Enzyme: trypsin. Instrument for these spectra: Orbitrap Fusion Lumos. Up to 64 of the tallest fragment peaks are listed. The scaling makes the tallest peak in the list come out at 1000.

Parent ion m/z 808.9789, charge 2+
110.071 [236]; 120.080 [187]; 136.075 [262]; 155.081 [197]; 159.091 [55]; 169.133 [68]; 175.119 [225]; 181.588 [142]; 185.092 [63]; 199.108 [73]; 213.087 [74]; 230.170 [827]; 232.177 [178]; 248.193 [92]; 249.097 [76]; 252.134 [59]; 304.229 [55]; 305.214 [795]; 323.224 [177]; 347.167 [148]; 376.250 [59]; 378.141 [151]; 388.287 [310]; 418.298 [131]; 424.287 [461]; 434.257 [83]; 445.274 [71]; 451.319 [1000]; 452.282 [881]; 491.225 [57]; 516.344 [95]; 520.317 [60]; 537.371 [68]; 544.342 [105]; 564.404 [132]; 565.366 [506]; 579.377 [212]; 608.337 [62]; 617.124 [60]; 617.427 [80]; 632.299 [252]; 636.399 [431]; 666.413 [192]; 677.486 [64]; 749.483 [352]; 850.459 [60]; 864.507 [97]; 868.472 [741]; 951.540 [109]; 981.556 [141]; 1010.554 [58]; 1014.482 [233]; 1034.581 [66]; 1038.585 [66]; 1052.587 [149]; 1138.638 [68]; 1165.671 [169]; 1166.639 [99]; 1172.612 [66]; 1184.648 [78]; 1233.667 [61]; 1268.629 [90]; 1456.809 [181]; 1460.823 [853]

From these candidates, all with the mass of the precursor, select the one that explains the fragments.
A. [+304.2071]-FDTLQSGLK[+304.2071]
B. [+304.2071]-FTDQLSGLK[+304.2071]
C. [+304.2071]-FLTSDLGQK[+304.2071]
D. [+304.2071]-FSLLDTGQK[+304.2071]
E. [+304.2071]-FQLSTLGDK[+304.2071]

C, [+304.2071]-FLTSDLGQK[+304.2071]. Match counts for b and y ions: 5 for A, 5 for B, 15 for C, 8 for D and 4 for E.

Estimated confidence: 0.99
Identified fragments: 451.319 [y1], 579.377 [y2], 636.399 [y3], 749.483 [y4], 864.507 [y5], 951.540 [y6], 1052.587 [y7], 1165.671 [y8], 452.282 [b1], 565.366 [b2], 666.413 [b3], 868.472 [b5], 981.556 [b6], 1038.585 [b7], 1166.639 [b8], 1034.581 [y7-H2O], 850.459 [b5-H2O], 424.287 [a1], 537.371 [a2], 1138.638 [a8], 120.080 [Imm-F], 305.214 [whole tag]